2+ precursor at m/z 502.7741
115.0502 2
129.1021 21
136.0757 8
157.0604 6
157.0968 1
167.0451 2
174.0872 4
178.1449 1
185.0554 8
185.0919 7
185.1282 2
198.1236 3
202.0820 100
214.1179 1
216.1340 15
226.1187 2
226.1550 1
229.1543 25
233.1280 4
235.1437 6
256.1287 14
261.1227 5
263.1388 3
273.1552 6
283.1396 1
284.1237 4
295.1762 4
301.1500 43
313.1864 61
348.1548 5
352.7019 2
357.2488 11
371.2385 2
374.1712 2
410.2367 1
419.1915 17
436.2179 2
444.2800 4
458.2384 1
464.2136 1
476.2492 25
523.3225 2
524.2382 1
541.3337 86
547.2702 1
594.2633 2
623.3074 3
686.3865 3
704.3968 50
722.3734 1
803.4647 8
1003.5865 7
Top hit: SNVYPSKPL
Chance of being right: 0.99
Lower-ranked matches: n/a
Modified residues: none; Theoretical neutral mass: 1003.5338 Da; Precursor error: -0.2 ppm; Bond coverage: 6 of 8; Source protein: Homocysteine-responsive endoplasmic reticulum-resident ubiquitin-like domain member 2 protein (HERPUD2, Q9BSE4); Protein's organism: Homo sapiens; Order taken from the database: S1-N2, P8-L9
Assignments: 202.08 (b(2)), 541.33 (y(5)), 313.19 (internal-PSK), 704.40 (y(6)), 301.15 (b(3)), 229.15 (y(2)), 476.25 (internal-YPSK), 216.13 (internal-SK), 357.25 (y(3)), 136.08 (Imm-Y), 803.46 (y(7)), 185.06 (b(2)-NH3), 185.09 (internal-PS), 235.14 (internal-VY-CO), 273.16 (a(3)), 348.15 (internal-YPS), 261.12 (internal-YP), 284.12 (b(3)-NH3), 295.18 (internal-PSK-H2O), 174.09 (a(2)), 444.28 (y(4)), 233.13 (internal-YP-CO), 686.39 (y(6)-H2O), 198.12 (internal-SK-H2O), 263.14 (internal-VY), 436.22 (a(4)), 352.70 (y(6)++), 523.32 (y(5)-H2O), 410.24 (internal-PSKP), 464.21 (b(4)), 214.12 (internal-NV), 283.14 (b(3)-H2O), 157.10 (internal-PS-CO), 226.16 (internal-KP)

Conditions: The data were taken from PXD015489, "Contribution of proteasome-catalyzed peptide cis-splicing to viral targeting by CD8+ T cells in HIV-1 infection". The biological material was derived from Homo sapiens. Experimental condition: strain: CD4.221 HLA-C*03:03 transfectant; material: B cell line cells; treatment: HIV-1 NL4-3 infection; extract: HLA class I-bound peptides (W6/32 immunoprecipitation). The spectra come from peptides that were not subjected to protease digestion. Source instrument: Orbitrap Fusion Lumos.